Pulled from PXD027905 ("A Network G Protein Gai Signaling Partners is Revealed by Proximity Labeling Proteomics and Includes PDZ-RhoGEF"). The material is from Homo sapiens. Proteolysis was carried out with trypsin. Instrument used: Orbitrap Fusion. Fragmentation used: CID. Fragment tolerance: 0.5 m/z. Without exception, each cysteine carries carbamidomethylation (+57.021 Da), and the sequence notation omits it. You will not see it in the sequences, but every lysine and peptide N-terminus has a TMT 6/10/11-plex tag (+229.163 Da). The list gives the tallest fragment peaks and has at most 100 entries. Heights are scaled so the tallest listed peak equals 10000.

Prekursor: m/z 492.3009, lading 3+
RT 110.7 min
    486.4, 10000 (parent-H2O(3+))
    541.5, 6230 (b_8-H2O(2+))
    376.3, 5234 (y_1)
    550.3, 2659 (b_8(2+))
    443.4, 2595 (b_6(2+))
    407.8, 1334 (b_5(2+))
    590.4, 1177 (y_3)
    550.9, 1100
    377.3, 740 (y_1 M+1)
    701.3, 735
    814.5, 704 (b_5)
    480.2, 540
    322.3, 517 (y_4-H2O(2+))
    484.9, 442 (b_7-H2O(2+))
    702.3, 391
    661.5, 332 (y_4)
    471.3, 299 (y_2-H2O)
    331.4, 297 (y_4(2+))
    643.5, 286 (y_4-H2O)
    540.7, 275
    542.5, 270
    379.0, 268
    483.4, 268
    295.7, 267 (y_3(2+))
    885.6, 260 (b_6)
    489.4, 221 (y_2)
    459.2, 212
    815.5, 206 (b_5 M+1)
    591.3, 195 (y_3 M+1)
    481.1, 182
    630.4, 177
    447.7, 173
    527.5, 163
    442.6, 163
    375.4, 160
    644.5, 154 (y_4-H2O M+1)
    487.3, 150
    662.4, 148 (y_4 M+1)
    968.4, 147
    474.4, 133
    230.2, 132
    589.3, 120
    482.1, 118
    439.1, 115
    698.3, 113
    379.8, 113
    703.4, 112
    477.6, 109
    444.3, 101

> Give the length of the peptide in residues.
It has 9 residues.

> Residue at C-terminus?
Lysine (K).

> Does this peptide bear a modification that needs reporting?
No modification to report.

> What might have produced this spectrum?
MAREPATLK
Confidence: 90%

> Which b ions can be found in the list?
b5, b6 and b8.